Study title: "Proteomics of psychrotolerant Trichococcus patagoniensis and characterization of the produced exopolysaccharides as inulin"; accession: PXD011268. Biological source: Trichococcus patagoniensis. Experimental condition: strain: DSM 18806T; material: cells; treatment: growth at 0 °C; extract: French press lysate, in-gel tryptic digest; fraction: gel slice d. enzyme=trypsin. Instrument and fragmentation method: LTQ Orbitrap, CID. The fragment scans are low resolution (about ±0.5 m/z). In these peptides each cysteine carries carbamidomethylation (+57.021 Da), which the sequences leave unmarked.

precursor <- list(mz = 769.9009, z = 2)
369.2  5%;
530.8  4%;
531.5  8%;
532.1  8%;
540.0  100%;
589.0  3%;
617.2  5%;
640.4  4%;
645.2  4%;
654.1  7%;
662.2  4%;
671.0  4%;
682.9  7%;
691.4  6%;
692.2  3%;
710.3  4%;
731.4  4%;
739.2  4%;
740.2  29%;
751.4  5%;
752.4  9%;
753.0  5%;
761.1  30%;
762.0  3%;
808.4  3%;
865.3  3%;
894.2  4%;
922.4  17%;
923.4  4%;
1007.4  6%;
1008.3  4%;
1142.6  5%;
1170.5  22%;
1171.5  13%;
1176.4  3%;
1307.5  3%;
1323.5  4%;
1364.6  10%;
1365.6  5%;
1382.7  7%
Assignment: VVFDRGGYLYHGR
Certainty: 0.99
PTMs: none
Elemental formula: C71H103N21O18
Calculated monoisotopic mass: 1537.7790 Da
Explained intensity: 67%
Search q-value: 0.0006
Measured neutral mass: 1537.787 Da
Assignments: 540.0 = y9^2+, 761.1 = parent-18^2+, 1170.5 = b10, 922.4 = y8, 1171.5 = b10 isotope, 1364.6 = b12, 532.1 = y4, 1007.4 = b9, 369.2 = y3, 617.2 = b5, 1365.6 = b12 isotope, 1008.3 = b9 isotope, 923.4 = y8 isotope, 645.2 = y5, 731.4 = b7, 1323.5 = y11-17, 865.3 = y7, 1176.4 = y10-17, 1307.5 = b11, 808.4 = y6